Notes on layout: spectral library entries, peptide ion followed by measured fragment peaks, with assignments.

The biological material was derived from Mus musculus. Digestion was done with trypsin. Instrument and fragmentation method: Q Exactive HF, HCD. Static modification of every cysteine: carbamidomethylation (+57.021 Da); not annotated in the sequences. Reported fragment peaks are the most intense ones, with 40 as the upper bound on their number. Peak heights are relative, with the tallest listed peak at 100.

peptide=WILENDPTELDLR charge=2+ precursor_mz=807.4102
<pre>
m/z 1314.651 (I=45) = y11
m/z 1201.566 (I=24) = y10
m/z 1195.583 (I=5)
m/z 1183.563 (I=5) = y10-H2O
m/z 1072.523 (I=22) = y9
m/z 1058.513 (I=7)
m/z 958.482 (I=11) = y8
m/z 895.438 (I=7)
m/z 843.454 (I=97) = y7
m/z 769.444 (I=5)
m/z 709.832 (I=10)
m/z 679.355 (I=10)
m/z 524.225 (I=5)
m/z 516.312 (I=7) = y4
m/z 472.200 (I=5) = int. LEND
m/z 403.230 (I=5) = y3
m/z 361.161 (I=6)
m/z 333.165 (I=5)
m/z 300.170 (I=35) = b2
m/z 288.202 (I=57) = y2
m/z 283.143 (I=6)
m/z 279.133 (I=6)
m/z 272.175 (I=100) = a2
m/z 255.148 (I=32)
m/z 243.132 (I=11) = int. LE
m/z 227.154 (I=11)
m/z 224.102 (I=5)
m/z 215.138 (I=10) = int. LE-CO
m/z 200.143 (I=13)
m/z 196.108 (I=10)
m/z 187.086 (I=12)
m/z 175.119 (I=14) = y1
m/z 170.059 (I=7)
m/z 159.091 (I=21) = W immonium
m/z 136.075 (I=7)
m/z 133.060 (I=7)
m/z 132.080 (I=5)
m/z 130.065 (I=10)
m/z 129.102 (I=6)
m/z 120.081 (I=8)
</pre>
Confidence in the match: 0.99

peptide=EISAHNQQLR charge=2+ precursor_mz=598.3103
<pre>
m/z 953.489 (I=80) = y8
m/z 936.464 (I=7) = y8-NH3
m/z 866.456 (I=25) = y7
m/z 795.419 (I=56) = y6
m/z 779.383 (I=6)
m/z 778.395 (I=7) = y6-NH3
m/z 669.330 (I=5)
m/z 658.361 (I=92) = y5
m/z 641.337 (I=11) = y5-NH3
m/z 589.307 (I=31) = precursor-H2O(2+)
m/z 580.794 (I=8)
m/z 544.319 (I=25) = y4
m/z 533.789 (I=11) = y9(2+)
m/z 520.250 (I=7) = b5-H2O
m/z 510.267 (I=7)
m/z 492.257 (I=8)
m/z 477.248 (I=35) = y8(2+)
m/z 468.737 (I=9) = y8-NH3(2+)
m/z 433.732 (I=16) = y7(2+)
m/z 416.260 (I=10) = y3
m/z 398.214 (I=67) = y6(2+)
m/z 389.701 (I=7) = y6-NH3(2+)
m/z 330.165 (I=6) = b3
m/z 312.155 (I=22) = b3-H2O
m/z 296.134 (I=8) = int. SAH
m/z 294.144 (I=12)
m/z 288.202 (I=10) = y2
m/z 272.171 (I=8)
m/z 252.109 (I=8) = int. HN
m/z 244.165 (I=5)
m/z 243.133 (I=15) = b2
m/z 225.123 (I=10) = b2-H2O
m/z 215.139 (I=100) = a2
m/z 209.103 (I=13) = int. AH
m/z 197.128 (I=24)
m/z 175.119 (I=39) = y1
m/z 158.092 (I=8) = y1-NH3
m/z 147.112 (I=8)
m/z 129.102 (I=13)
m/z 129.066 (I=9)
</pre>
Confidence in the match: 0.99

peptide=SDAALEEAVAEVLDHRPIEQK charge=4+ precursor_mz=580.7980
<pre>
m/z 1135.622 (I=20) = y9
m/z 1022.540 (I=18) = y8
m/z 931.984 (I=20) = y16(2+)
m/z 907.509 (I=63) = y7
m/z 867.459 (I=24) = y15(2+)
m/z 802.935 (I=23) = y14(2+)
m/z 770.448 (I=13) = y6
m/z 767.425 (I=24) = y13(2+)
m/z 718.879 (I=14)
m/z 717.886 (I=65) = y12(2+)
m/z 682.366 (I=24) = y11(2+)
m/z 617.850 (I=15) = y10(2+)
m/z 614.351 (I=16) = y5
m/z 568.316 (I=15) = y9(2+)
m/z 454.258 (I=34) = y7(2+)
m/z 372.178 (I=13) = int. LEE
m/z 345.140 (I=21) = b4
m/z 330.128 (I=20) = int. EEA
m/z 300.155 (I=31) = int. EAV
m/z 299.135 (I=15)
m/z 275.172 (I=14) = y2
m/z 274.103 (I=62) = b3
m/z 258.144 (I=16) = y2-NH3
m/z 243.133 (I=36) = int. LE
m/z 241.081 (I=14)
m/z 215.139 (I=35) = int. LE-CO
m/z 203.066 (I=100) = b2
m/z 201.087 (I=41) = int. EA
m/z 187.070 (I=15) = int. DA
m/z 185.128 (I=20) = int. AL
m/z 175.071 (I=50) = a2
m/z 173.092 (I=15) = int. EA-CO
m/z 171.112 (I=17) = int. AV
m/z 157.133 (I=34) = int. AL-CO
m/z 157.060 (I=77)
m/z 147.112 (I=18) = y1
m/z 143.117 (I=21) = int. AV-CO
m/z 131.081 (I=13)
m/z 129.102 (I=18) = y1-H2O
m/z 120.081 (I=16)
</pre>
Confidence in the match: 0.99

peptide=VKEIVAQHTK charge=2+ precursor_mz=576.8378
<pre>
m/z 925.501 (I=15) = y8
m/z 907.510 (I=5) = y8-H2O
m/z 796.458 (I=8) = y7
m/z 778.451 (I=5) = y7-H2O
m/z 683.380 (I=6) = y6
m/z 584.313 (I=6) = y5
m/z 385.216 (I=4) = y3
m/z 357.213 (I=5) = b3
m/z 355.068 (I=29)
m/z 329.194 (I=5)
m/z 304.977 (I=19)
m/z 299.059 (I=16)
m/z 286.138 (I=5)
m/z 285.217 (I=4)
m/z 285.008 (I=16)
m/z 259.842 (I=4)
m/z 257.009 (I=4)
m/z 246.521 (I=4)
m/z 240.135 (I=4)
m/z 239.093 (I=7)
m/z 228.169 (I=6) = b2
m/z 129.102 (I=100) = y1-H2O
</pre>
Confidence in the match: 0.99